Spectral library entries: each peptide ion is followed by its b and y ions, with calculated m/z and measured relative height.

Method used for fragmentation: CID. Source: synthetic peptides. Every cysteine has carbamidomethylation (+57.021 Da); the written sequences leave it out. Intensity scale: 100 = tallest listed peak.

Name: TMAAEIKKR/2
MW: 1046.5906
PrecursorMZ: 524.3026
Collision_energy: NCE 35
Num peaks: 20
175.119 25 y(1)
233.095 17 b(2)
272.700 3 y(4)++
303.214 13 y(2)
304.133 11 b(3)
337.221 3 y(5)++
373.199 25 b(7)++
375.170 4 b(4)
408.259 100 y(7)++
431.309 16 y(3)
437.247 1 b(8)++
473.779 25 y(8)++
504.212 9 b(5)
544.393 26 y(4)
617.296 6 b(6)
673.436 27 y(5)
744.473 45 y(6)
745.391 11 b(7)
815.510 80 y(7)
873.486 19 b(8)

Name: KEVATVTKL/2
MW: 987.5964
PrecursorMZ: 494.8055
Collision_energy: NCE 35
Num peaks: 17
230.660 2 y(4)++
258.145 10 b(2)
260.197 23 y(2)
357.213 17 b(3)
361.245 25 y(3)
428.250 12 b(4)
429.258 23 b(8)++
430.758 8 y(8)++
460.313 13 y(4)
529.298 12 b(5)
561.361 17 y(5)
628.366 44 b(6)
632.398 31 y(6)
729.414 88 b(7)
731.466 65 y(7)
857.509 19 b(8)
860.509 100 y(8)

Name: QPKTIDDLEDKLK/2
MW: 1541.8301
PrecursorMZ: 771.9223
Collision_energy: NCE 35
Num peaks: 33
260.197 39 y(2)
342.190 15 b(6)++
354.214 13 b(3)
373.226 22 y(6)++
388.292 1 y(3)
399.703 1 b(7)++
430.740 7 y(7)++
455.261 13 b(4)
456.245 7 b(8)++
488.253 3 y(8)++
503.319 4 y(4)
520.767 4 b(9)++
544.795 5 y(9)++
568.345 9 b(5)
578.280 7 b(10)++
595.319 2 y(10)++
632.361 3 y(5)
642.328 46 b(11)++
659.367 10 y(11)++
683.372 6 b(6)
698.870 12 b(12)++
707.893 10 y(12)++
745.445 6 y(6)
798.399 67 b(7)
860.472 3 y(7)
911.483 13 b(8)
1040.526 12 b(9)
1088.583 5 y(9)
1155.553 12 b(10)
1283.648 100 b(11)
1317.726 1 y(11)
1396.732 75 b(12)
1414.779 11 y(12)

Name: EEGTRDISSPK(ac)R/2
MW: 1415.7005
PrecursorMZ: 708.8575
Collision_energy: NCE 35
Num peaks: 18
442.277 14 y(3)
500.780 2 y(8)++
529.309 13 y(4)
536.749 1 b(10)++
551.304 4 y(9)++
573.263 8 b(5)
579.815 92 y(10)++
616.341 27 y(5)
621.802 1 b(11)++
644.336 100 y(11)++
688.290 43 b(6)
729.425 51 y(6)
801.374 6 b(7)
844.452 22 y(7)
888.406 6 b(8)
975.438 17 b(9)
1072.491 2 b(10)
1242.596 17 b(11)

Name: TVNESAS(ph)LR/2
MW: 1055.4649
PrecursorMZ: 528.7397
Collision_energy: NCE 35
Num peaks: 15
175.119 5 y(1)
201.123 25 b(2)
288.203 8 y(2)
315.166 12 b(3)
371.660 6 y(6)++
428.682 45 y(7)++
444.209 13 b(4)
455.201 13 y(3)
478.216 8 y(8)++
602.278 3 b(6)
613.271 32 y(5)
742.313 9 y(6)
769.276 2 b(7)
856.356 100 y(7)
882.360 2 b(8)